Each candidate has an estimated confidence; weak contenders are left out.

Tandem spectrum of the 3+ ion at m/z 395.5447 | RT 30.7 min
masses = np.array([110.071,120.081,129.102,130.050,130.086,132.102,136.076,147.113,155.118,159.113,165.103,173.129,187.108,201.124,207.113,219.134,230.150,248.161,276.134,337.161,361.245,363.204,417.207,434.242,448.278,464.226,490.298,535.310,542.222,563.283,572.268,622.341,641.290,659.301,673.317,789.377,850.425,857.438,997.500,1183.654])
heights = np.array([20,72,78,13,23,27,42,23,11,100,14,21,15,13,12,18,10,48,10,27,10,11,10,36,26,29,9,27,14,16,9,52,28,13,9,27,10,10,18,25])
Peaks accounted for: 147.113: y(1), 248.161: y(2), 361.245: y(3), 448.278: y(4), 535.310: y(5), 622.341: y(6), 363.204: b(3), 434.242: b(4), 563.283: b(5), 129.102: y(1)-H2O, 130.086: y(1)-NH3, 230.150: y(2)-H2O, 120.081: F immonium
Suggested sequence: KSFAESSSLTK, 0.99
PTMs: none
Chemical formula: C51H85N13O19
Error: +3.2 ppm
Matched intensity: 44%
Bonds covered: 8 of 10
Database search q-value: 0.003

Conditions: Organism(s): Homo sapiens. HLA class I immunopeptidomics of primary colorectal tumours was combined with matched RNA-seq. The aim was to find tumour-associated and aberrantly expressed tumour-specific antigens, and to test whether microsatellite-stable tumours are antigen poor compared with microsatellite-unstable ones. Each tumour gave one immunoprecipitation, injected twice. Recorded for this sample: material: primary tumor tissue (colon); clinical group: colorectal adenocarcinoma; extract: HLA class I peptides (W6/32 immunoprecipitation). Which protease was used? None; the peptides were measured undigested. Instrument | Orbitrap Ascend.